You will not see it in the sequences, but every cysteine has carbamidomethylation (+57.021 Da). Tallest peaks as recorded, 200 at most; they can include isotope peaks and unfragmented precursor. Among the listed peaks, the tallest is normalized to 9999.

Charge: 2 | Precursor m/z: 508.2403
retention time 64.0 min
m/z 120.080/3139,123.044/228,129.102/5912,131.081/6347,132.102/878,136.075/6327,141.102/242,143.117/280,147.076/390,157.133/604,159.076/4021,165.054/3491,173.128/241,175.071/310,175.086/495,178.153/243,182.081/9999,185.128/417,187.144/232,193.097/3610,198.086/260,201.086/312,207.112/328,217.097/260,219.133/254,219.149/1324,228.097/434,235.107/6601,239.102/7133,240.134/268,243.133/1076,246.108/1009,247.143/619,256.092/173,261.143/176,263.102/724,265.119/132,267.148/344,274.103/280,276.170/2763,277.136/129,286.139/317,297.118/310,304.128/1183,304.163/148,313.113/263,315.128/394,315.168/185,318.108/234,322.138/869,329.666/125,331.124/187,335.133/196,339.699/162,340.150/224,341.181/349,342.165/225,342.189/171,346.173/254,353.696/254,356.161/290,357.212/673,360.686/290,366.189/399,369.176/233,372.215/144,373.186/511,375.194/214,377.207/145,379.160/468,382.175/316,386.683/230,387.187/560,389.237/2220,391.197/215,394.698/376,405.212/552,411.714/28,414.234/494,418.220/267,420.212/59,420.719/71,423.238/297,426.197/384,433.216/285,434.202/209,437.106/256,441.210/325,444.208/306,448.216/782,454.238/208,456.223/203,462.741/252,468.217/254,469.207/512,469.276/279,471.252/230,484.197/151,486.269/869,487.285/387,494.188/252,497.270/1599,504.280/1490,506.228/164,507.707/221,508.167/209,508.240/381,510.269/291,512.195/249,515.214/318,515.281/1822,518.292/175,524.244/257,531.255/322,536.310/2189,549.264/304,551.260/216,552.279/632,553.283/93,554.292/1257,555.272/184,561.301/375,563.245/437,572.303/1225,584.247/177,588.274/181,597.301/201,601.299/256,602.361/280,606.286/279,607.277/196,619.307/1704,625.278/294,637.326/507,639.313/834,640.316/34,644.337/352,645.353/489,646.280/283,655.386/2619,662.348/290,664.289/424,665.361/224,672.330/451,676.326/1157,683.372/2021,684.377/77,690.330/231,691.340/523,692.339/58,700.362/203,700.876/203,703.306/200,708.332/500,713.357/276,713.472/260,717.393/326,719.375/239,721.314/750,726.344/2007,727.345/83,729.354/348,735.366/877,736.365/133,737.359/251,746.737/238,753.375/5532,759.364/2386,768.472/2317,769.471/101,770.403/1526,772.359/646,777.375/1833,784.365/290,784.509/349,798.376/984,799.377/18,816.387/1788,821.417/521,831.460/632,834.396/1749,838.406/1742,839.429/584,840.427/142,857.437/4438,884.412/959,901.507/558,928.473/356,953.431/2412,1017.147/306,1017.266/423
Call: DFKLDGTGY
Confidence: very high
Next best: nothing close
Elemental formula: C46H66N10O16
Monoisotopic mass: 1014.4658 Da
Error: +0.2 ppm
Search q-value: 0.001
Source protein: Low-density lipoprotein receptor-related protein 12 (LRP12, Q9Y561)
Measured neutral mass: 1014.466 Da
Fragment assignments: 182.081: y1 +Y | 239.102: y2 +G | 340.150: y3 +T | 512.195: y5 +DG | 625.278: y6 +L | 753.375: y7 +K | 263.102: b2 +DF | 391.197: b3 +K | 504.280: b4 +L | 619.307: b5 +D | 676.326: b6 +G | 777.375: b7 +T | 834.396: b8 +G | 322.138: y3-H2O | 379.160: y4-H2O | 494.188: y5-H2O | 735.366: y7-H2O | 373.186: b3-H2O | 486.269: b4-H2O | 601.299: b5-H2O | 329.666: b6-H2O++ | 759.364: b7-H2O | 816.387: b8-H2O | 235.107: a2 | 508.240: p++ | 256.092: DGT-H2O internal | 274.103: DGT internal | 286.139: LDG internal | 331.124: DGTG internal | 357.212: KLD internal | 387.187: LDGT internal | 414.234: KLDG internal | 120.080: immonium F | 136.075: immonium Y | 736.365: y7-H2O M+1
Probable co-eluting peptide: SASSFFKEL/2 at m/z 508.26, with 132.102: y1 | 159.076: b2 | 246.108: b3 | 261.143: y2 | 389.237: y3 | 683.372: y5 | 770.403: y6 | 857.437: y7 | 884.412: b8 | 928.473: y8

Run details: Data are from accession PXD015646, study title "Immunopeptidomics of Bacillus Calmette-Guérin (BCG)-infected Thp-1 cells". PMA-differentiated THP-1 cells infected with BCG-GFP; lysis, immunoprecipitation with W6/32 (HLA class I), acid elution, RP-HPLC cleanup into two pooled fractions (odd/even); nanoLC-MS/MS on Orbitrap Fusion Lumos, HCD, searched with no enzyme specificity. Sample details: organism: Homo sapiens infected with Mycobacterium bovis BCG; strain: THP-1; material: macrophage-like cells (PMA-differentiated); treatment: infection with BCG-GFP; extract: HLA class I-bound peptides (W6/32 immunoprecipitation); fraction: pooled odd HPLC fractions. Take into account that no protease digestion was applied to these peptides. Data acquired on Orbitrap Fusion Lumos.